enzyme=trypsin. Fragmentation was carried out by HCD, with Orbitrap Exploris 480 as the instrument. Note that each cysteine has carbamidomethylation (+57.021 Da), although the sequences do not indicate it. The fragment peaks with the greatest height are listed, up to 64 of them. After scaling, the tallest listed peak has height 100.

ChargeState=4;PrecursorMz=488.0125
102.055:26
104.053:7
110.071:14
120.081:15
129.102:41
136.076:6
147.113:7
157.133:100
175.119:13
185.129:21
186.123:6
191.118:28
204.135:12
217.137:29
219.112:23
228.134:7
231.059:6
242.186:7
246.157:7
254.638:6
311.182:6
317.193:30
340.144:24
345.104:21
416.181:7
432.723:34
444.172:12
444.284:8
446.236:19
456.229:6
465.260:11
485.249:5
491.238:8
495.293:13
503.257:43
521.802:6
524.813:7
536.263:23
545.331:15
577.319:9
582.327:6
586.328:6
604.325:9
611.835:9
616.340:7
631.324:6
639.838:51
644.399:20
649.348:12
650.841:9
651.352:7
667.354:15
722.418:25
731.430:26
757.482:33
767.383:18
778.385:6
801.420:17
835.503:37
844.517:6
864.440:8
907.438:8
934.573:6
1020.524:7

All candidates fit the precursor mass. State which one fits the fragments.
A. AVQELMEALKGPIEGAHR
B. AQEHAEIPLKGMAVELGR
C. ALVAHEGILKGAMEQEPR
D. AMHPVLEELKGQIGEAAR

Candidate D: AMHPVLEELKGQIGEAAR. b and y ions with a match: 1 for A, 1 for B, 3 for C and 18 for D.

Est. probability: 99%
Labelled peaks: [(503.257, "y5"), (317.193, "y3"), (102.055, "imm(E)"), (340.144, "b3"), (536.263, "b5"), (446.236, "y4"), (801.420, "y8"), (667.354, "b12++"), (110.071, "imm(H)"), (175.119, "y1"), (649.348, "b6"), (465.260, "y9++"), (650.841, "y12++"), (577.319, "y11-H2O++"), (907.438, "b8"), (104.053, "imm(M)"), (1020.524, "b9"), (246.157, "y2"), (616.340, "y6"), (521.802, "y10++"), (778.385, "b7"), (586.328, "y11++"), (485.249, "y5-H2O")]
Probably co-isolated: AIDDNVLNIYKGK (3+, m/z 488.26): y1 147.113, b2 185.129, y2 204.135, y4 495.293, y6 722.418, y7 835.503, y8 934.573